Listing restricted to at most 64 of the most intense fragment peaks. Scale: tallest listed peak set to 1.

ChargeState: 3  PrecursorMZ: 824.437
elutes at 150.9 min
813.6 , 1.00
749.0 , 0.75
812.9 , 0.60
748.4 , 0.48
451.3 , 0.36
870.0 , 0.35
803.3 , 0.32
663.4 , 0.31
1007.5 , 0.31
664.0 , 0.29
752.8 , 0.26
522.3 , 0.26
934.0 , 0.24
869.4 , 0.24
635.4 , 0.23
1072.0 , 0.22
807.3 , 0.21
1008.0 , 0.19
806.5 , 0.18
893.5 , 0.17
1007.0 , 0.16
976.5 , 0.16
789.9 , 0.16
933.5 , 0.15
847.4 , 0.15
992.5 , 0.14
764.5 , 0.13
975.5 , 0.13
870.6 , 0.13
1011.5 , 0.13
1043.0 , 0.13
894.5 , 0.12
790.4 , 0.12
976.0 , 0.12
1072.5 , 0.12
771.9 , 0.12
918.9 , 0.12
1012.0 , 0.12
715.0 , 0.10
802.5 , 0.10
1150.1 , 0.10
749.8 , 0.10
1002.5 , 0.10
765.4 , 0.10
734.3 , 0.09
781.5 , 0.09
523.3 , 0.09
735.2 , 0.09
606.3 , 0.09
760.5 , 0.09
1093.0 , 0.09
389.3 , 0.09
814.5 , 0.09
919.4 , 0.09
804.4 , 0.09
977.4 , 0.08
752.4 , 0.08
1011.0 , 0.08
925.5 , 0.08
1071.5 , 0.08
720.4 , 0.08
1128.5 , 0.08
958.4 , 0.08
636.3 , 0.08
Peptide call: TDLEM[Oxidation]QIEGLK[TMTpro]EELAYLR
Posterior probability: 99%
Mods: oxidation on M5 and a TMTpro tag on K11
Calculated mass: 2470.2950 Da
Cleavages seen: 13 of 17
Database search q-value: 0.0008
From protein: Keratin, type I cytoskeletal 16 (KRT16, P08779)
Protein positions: 235-252
Residues whose order the peaks leave open: T1-L3, G9-L10, L17-R18
What each peak is: {"y3": 451.3, "y4": 522.3, "y4+i": 523.3, "b5": 606.3, "y5": 635.4, "y5+i": 636.3, "y8²⁺": 663.4, "b6": 734.3, "y10²⁺": 748.4, "y6": 764.5, "b11²⁺": 789.9, "y11²⁺": 812.9, "b7": 847.4, "y12²⁺": 869.4, "y7": 893.5, "y7+i": 894.5, "b13²⁺": 918.9, "y13²⁺": 934.0, "b8-H2O": 958.4, "b14²⁺": 975.5, "b8": 976.5, "b8+i": 977.4, "y14²⁺": 1007.5, "b15²⁺": 1011.5, "y15²⁺": 1071.5, "b16²⁺": 1093.0, "b10-H2O": 1128.5}

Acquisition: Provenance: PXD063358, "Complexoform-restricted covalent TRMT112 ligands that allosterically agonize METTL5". Sample: Homo sapiens. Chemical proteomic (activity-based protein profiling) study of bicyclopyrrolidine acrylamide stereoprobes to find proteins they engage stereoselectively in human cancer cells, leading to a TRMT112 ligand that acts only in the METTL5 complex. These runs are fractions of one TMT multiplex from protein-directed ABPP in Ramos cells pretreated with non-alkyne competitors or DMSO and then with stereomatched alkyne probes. Ramos cells treated with competitors (50 µM, 3 h) then alkyne probes (10 µM, 1 h); lysate click-conjugated to biotin-azide, streptavidin-enriched, on-bead trypsin digest, TMT labelled, fractionated; C18 nanoLC, Orbitrap MS3-based TMT quantification. Sample conditions: strain: Ramos; material: cells; extract: streptavidin enrichment of probe-labelled proteins (protein-directed ABPP); method: TMT multiplex, MS3, Orbitrap; multiplexed conditions: DMSO or competitors FWG-1A, FWG-1B, FWG-2A, FWG-2B (50 µM, 3 h) followed by alkyne probes FWG-3A, FWG-3B, FWG-4A, FWG-4B (10 µM, 1 h); fraction: 06. Proteins were proteolysed with trypsin. Ion dissociation was performed by CID. Fragment m/z values are accurate only to about 0.5.